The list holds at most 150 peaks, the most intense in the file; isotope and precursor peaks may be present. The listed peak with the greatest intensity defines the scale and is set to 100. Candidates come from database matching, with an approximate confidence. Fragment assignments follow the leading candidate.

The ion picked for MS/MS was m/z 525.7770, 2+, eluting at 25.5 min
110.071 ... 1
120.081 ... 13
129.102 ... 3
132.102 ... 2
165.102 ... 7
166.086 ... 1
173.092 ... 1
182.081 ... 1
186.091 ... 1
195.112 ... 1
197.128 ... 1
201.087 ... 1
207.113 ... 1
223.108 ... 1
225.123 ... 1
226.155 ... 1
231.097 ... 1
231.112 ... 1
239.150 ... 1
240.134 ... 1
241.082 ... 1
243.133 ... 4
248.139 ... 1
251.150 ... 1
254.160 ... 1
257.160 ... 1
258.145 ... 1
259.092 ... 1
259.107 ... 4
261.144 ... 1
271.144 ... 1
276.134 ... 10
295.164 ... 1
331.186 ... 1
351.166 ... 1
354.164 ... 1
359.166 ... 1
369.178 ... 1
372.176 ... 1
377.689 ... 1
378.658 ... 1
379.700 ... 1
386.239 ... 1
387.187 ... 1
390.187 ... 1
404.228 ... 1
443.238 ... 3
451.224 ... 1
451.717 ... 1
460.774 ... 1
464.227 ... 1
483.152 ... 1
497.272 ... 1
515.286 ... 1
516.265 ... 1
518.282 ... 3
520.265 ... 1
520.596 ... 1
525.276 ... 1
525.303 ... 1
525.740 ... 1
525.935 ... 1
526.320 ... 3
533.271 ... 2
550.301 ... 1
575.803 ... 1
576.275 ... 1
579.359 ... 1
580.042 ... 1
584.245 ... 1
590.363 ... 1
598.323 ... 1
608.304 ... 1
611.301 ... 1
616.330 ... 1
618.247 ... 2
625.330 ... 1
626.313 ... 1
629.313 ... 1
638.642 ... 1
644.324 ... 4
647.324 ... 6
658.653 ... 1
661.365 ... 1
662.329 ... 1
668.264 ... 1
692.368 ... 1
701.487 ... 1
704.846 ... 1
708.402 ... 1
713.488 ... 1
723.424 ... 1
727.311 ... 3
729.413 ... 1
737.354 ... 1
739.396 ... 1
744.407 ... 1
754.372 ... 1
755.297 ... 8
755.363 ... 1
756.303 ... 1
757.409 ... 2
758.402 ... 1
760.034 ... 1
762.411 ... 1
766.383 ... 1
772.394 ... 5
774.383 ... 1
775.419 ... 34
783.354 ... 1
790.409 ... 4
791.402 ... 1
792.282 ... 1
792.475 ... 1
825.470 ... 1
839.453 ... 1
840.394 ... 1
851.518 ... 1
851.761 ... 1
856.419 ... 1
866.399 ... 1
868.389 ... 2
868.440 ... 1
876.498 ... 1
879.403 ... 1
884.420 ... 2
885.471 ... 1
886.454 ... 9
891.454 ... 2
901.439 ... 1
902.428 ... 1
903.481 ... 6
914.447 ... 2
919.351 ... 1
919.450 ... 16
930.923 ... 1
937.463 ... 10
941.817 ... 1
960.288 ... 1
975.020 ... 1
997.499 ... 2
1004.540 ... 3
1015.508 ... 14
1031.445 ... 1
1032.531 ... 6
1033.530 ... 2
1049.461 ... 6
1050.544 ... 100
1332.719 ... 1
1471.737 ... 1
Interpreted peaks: 132.102 -> y1 | 261.144 -> y2 | 390.187 -> y3 | 518.282 -> y4 | 647.324 -> y5 | 775.419 -> y6 | 903.481 -> y7 | 276.134 -> b2 | 404.228 -> b3 | 533.271 -> b4 | 661.365 -> b5 | 331.186 -> b5++ | 790.409 -> b6 | 919.450 -> b7 | 243.133 -> y2-H2O | 372.176 -> y3-H2O | 629.313 -> y5-H2O | 757.409 -> y6-H2O | 379.700 -> y6-NH3++ | 885.471 -> y7-H2O | 886.454 -> y7-NH3 | 443.238 -> y7-H2O++ | 259.107 -> b2-NH3 | 772.394 -> b6-H2O | 901.439 -> b7-H2O | 902.428 -> b7-NH3 | 451.224 -> b7-H2O++ | 451.717 -> b7-NH3++ | 248.139 -> a2 | 762.411 -> a6 | 891.454 -> a7 | 1050.544 -> prec | 231.097 -> internal EE-CO | 240.134 -> internal KE-H2O | 241.082 -> internal EE-H2O | 257.160 -> internal QK | 258.145 -> internal KE | 259.092 -> internal EE | 369.178 -> internal EKE-H2O | 386.239 -> internal KEK | 387.187 -> internal EKE | 120.081 -> Imm-F
Hits: {"FQKEKEEL": "99%"}
Modifications: none
Molecular formula: C47H75N11O16
Calculated mass: 1049.5393 Da
Observed mass: 1049.539 Da
Stretches of unproven order: none

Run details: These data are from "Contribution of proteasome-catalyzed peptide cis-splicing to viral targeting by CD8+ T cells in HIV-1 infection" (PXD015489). The sample comes from Homo sapiens. Proteolytic digestion was not part of the sample preparation. Spectra were acquired on Orbitrap Fusion Lumos.